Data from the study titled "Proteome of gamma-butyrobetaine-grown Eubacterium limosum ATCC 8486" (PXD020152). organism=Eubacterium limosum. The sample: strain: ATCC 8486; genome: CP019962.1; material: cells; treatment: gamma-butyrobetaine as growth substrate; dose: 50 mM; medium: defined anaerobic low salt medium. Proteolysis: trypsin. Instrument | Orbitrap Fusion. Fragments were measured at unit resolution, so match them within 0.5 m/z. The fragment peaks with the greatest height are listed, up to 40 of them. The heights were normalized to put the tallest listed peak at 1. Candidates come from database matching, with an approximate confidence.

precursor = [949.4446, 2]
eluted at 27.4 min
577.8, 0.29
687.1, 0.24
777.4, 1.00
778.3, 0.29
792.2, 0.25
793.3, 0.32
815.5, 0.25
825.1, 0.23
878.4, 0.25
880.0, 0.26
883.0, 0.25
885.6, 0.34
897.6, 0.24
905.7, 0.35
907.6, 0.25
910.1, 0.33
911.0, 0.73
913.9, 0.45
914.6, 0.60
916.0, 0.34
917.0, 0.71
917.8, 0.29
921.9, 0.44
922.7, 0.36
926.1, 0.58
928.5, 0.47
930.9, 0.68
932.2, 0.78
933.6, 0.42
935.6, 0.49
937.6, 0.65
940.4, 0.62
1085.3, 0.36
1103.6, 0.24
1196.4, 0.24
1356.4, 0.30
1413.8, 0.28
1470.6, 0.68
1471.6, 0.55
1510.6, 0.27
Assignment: GASVLGGC(cam)C(cam)GTTPEYIQK
Est. probability: 98%
Mods: carbamidomethylation on C8 and carbamidomethylation on C9; Calculated mass: 1896.8710 Da; Error: +1.9 ppm; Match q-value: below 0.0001; Observed mass: 1896.875 Da
Explained peaks: y6+ (777.4), y6+ M+1 (778.3), y14++ (792.2), y7+ (878.4), y16++ (885.6), prec-H2O++ (940.4), b12-H2O+ (1103.6), y10+ (1196.4), y11+ (1356.4), y12+ (1413.8), y13+ (1470.6), y13+ M+1 (1471.6), b15+ (1510.6)